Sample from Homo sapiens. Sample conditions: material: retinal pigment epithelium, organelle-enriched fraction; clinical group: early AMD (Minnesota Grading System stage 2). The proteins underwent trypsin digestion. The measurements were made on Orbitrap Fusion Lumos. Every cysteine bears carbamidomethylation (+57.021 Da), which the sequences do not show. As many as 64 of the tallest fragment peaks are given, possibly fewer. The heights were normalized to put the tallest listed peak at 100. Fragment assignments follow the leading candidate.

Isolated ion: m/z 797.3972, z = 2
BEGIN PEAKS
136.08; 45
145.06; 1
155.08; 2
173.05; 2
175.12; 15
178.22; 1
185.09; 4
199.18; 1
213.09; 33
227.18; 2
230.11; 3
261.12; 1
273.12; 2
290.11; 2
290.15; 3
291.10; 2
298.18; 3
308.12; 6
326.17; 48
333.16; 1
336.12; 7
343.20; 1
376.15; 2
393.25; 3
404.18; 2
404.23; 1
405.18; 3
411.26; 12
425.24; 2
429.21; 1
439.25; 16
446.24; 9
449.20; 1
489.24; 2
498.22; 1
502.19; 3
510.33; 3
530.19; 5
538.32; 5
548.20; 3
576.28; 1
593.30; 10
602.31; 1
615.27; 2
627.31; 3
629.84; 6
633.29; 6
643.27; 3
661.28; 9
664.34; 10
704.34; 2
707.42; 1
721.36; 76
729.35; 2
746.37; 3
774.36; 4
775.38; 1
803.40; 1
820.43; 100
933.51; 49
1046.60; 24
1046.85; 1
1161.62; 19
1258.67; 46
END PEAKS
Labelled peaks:
  175.12 y1+
  290.15 y2+
  446.24 y4+
  593.30 y5+
  664.34 y6+
  721.36 y7+
  820.43 y8+
  933.51 y9+
  1046.60 y10+
  1161.62 y11+
  1258.67 y12+
  629.84 y12++
  173.05 b2+
  336.12 b3+
  548.20 b5+
  661.28 b6+
  774.36 b7+
  273.12 y2-NH3+
  429.21 y4-NH3+
  576.28 y5-NH3+
  704.34 y7-NH3+
  803.40 y8-NH3+
  530.19 b5-H2O+
  643.27 b6-H2O+
  145.06 a2+
  308.12 a3+
  633.29 a6+
  746.37 a7+
  185.09 internal-PD-CO
  199.18 internal-LI-CO
  213.09 internal-PD
  227.18 internal-LI
  261.12 internal-YP
  326.17 internal-PDL
  333.16 internal-GAFG
  376.15 internal-YPD
  439.25 internal-PDLI
  538.32 internal-PDLIV
  136.08 Imm-Y
Plausible peptides:
1. N(deam)GYPDLIVGAFGVDR	0.98
Calculated mass: 1592.7835 Da
Mass error: -2.3 ppm
Matched intensity: 91%
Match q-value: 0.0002
Species: Homo sapiens
Residues whose order the peaks leave open: N1-G2, G12-V13